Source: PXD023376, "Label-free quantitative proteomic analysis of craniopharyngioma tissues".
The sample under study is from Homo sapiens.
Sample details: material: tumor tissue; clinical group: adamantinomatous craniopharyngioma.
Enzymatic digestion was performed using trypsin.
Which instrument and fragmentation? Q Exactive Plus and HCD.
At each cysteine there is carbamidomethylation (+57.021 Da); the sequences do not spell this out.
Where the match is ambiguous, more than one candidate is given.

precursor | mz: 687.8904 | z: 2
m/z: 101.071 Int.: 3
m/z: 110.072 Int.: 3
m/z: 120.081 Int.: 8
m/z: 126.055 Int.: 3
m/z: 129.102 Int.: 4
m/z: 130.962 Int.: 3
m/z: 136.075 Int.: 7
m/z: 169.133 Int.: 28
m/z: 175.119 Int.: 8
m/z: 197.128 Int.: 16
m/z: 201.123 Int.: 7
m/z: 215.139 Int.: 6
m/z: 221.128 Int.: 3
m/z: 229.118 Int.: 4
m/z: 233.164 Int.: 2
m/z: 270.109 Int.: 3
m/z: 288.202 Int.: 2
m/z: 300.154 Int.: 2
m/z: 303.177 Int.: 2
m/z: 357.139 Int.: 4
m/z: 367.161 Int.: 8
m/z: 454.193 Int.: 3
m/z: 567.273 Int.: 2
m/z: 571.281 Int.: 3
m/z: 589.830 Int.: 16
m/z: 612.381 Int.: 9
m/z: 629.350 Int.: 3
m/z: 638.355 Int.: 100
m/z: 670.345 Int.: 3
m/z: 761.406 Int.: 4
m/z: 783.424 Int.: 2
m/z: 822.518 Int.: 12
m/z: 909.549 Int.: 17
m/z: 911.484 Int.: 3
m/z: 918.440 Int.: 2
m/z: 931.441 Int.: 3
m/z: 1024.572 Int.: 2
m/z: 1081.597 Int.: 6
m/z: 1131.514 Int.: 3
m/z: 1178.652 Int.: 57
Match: VPPGDSPLPVQLR
Probability: 99%
Runners-up: nothing close
Molecular formula: C62H103N17O18 | From protein: Laminin subunit gamma-3 (LAMC3, Q9Y6N6) | Location: 564-576 | Protein's organism: Homo sapiens
Interpreted peaks:
m/z: 101.071 Int.: 3 "Imm-Q"
m/z: 110.072 Int.: 3 "?"
m/z: 120.081 Int.: 8 "?"
m/z: 126.055 Int.: 3 "?"
m/z: 129.102 Int.: 4 "?"
m/z: 130.962 Int.: 3 "?"
m/z: 136.075 Int.: 7 "?"
m/z: 169.133 Int.: 28 "a2"
m/z: 175.119 Int.: 8 "y1"
m/z: 197.128 Int.: 16 "b2"
m/z: 201.123 Int.: 7 "?"
m/z: 215.139 Int.: 6 "?"
m/z: 221.128 Int.: 3 "?"
m/z: 229.118 Int.: 4 "?"
m/z: 233.164 Int.: 2 "?"
m/z: 270.109 Int.: 3 "int(PGD)"
m/z: 288.202 Int.: 2 "y2"
m/z: 300.154 Int.: 2 "?"
m/z: 303.177 Int.: 2 "?"
m/z: 357.139 Int.: 4 "int(PGDS)"
m/z: 367.161 Int.: 8 "int(PPGD)"
m/z: 454.193 Int.: 3 "int(PPGDS)"
m/z: 567.273 Int.: 2 "int(PGDSPL)"
m/z: 571.281 Int.: 3 "?"
m/z: 589.830 Int.: 16 "y11^2"
m/z: 612.381 Int.: 9 "y5"
m/z: 629.350 Int.: 3 "y12-H2O^2"
m/z: 638.355 Int.: 100 "y12^2"
m/z: 670.345 Int.: 3 "?"
m/z: 761.406 Int.: 4 "?"
m/z: 783.424 Int.: 2 "?"
m/z: 822.518 Int.: 12 "y7"
m/z: 909.549 Int.: 17 "y8"
m/z: 911.484 Int.: 3 "?"
m/z: 918.440 Int.: 2 "?"
m/z: 931.441 Int.: 3 "?"
m/z: 1024.572 Int.: 2 "y9"
m/z: 1081.597 Int.: 6 "y10"
m/z: 1131.514 Int.: 3 "?"
m/z: 1178.652 Int.: 57 "y11"